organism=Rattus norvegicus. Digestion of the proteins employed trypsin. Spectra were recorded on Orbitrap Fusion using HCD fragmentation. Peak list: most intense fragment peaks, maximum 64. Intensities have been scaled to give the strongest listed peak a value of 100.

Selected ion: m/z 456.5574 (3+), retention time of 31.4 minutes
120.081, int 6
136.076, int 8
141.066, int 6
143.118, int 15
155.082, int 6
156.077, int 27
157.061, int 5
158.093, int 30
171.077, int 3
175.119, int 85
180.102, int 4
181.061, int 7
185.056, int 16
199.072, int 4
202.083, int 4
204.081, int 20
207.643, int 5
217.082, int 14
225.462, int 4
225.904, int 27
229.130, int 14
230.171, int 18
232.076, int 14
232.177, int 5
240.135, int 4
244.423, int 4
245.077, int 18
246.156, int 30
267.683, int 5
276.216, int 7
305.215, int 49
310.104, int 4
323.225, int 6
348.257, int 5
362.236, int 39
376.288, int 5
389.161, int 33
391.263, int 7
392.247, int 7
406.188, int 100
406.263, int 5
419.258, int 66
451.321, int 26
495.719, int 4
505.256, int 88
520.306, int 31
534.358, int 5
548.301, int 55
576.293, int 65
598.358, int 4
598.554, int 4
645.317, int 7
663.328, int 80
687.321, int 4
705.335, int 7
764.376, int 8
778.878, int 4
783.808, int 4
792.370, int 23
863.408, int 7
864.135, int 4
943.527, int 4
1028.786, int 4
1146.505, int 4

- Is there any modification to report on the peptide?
  Yes, this peptide has a TMTpro tag on the N-terminus and carbamidomethylation on C8.

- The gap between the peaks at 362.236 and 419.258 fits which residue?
  Observed difference: 57.022. Matching residue: glycine (G). Residue mass: 57.021.

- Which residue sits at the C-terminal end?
  It is arginine (R).

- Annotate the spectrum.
  158.093: y1-NH3, 175.119: y1, 204.081: internal-C[Carbamidomethyl]A-CO, 217.082: internal-ED-CO, 229.130: y2-NH3, 232.076: internal-C[Carbamidomethyl]A, 245.077: internal-ED, 246.156: y2, 305.215: whole tag, 362.236: b1, 389.161: y3-NH3, 391.263: a2, 406.188: y3, 419.258: b2, 505.256: y4, 520.306: a3, 548.301: b3, 576.293: y5, 645.317: b4-H2O, 663.328: b4, 687.321: y6-H2O, 705.335: y6, 764.376: a5, 792.370: b5, 863.408: b6

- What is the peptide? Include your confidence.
  [TMTpro]-GGEDEAVC[Carbamidomethyl]AR
Match probability: 0.99
Other possibilities: none